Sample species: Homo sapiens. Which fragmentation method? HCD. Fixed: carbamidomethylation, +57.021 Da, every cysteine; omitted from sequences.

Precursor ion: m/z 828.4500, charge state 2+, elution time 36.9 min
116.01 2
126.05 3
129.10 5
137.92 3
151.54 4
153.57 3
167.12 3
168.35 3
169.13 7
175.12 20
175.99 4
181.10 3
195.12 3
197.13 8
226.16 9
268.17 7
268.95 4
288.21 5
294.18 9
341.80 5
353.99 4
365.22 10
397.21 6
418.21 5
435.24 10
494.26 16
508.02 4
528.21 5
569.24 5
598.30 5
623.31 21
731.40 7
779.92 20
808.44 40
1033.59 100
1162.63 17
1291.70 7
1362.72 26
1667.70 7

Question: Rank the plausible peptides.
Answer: PPVAEQ[+0.9840]PKPLYPYR
Chance of being right: 99%

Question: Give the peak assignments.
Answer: 167.12 a2, 169.13 int(PV-28), 175.12 y1, 195.12 b2, 197.13 int(PV), 226.16 int(PK), 268.17 int(PVA), 294.18 b3, 365.22 b4, 418.21 y3-17, 435.24 y3, 494.26 b5, 598.30 y4, 623.31 b6, 731.40 y12(2+), 779.92 y13(2+), 808.44 y6, 1033.59 y8, 1162.63 y9, 1291.70 y10, 1362.72 y11

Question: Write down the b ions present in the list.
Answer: b2, b3, b4, b5 and b6.

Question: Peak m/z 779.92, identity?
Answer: At m/z 779.92: y13(2+), corresponding to the last 13 residues (PVAEQPKPLYPYR), charge 2+.